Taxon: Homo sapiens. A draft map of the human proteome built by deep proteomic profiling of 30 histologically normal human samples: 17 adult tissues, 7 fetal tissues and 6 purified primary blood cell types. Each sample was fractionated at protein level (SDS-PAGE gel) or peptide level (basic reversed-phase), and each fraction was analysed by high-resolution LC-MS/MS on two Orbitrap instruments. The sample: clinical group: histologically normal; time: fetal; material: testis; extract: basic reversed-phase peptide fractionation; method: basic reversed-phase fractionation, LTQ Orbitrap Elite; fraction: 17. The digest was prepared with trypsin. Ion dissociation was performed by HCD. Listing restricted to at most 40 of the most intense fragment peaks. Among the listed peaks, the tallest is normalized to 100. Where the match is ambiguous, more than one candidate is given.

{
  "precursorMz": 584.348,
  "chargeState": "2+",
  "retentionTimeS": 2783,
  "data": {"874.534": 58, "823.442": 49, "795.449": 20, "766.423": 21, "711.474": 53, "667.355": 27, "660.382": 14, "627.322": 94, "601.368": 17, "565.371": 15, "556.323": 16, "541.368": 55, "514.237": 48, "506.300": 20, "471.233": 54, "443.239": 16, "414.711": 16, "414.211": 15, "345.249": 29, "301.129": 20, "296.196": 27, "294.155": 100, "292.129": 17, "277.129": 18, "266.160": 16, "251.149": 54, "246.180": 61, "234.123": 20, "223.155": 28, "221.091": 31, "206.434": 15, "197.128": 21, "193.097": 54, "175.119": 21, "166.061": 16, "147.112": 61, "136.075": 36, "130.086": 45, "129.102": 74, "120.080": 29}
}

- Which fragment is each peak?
  147.112 y1 +K, 246.180 y2 +V, 345.249 y3 +V, 541.368 y5 +PV, 711.474 y7 +GL, 874.534 y8 +Y, 506.300 y9++ +H, 294.155 b2 +[+43.0058]-LH, 514.237 b4 +YG, 627.322 b5 +L, 823.442 b7 +PV, 130.086 y1-NH3, 129.102 a1, 266.160 a2, 795.449 a7, 193.097 internal YG-CO, 197.128 internal PV, 221.091 internal YG, 296.196 internal PVV, 301.129 internal HY, 471.233 internal HYGL, 136.075 imm(Y)

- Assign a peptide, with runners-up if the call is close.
  [+43.0058]-LHYGLPVVVK
Confidence in the match: 99%
Other possibilities: none found

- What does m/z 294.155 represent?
  Assignment for m/z 294.155: b2, i.e. the first 2 residues (LH), charge 1+.

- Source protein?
  Catenin beta-1 (CTNNB1, P35222), residues 487 to 496.

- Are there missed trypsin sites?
  It has none.

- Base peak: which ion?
  The ion observed at m/z 294.155 is b2. It represents the first 2 residues (LH), charge 1+.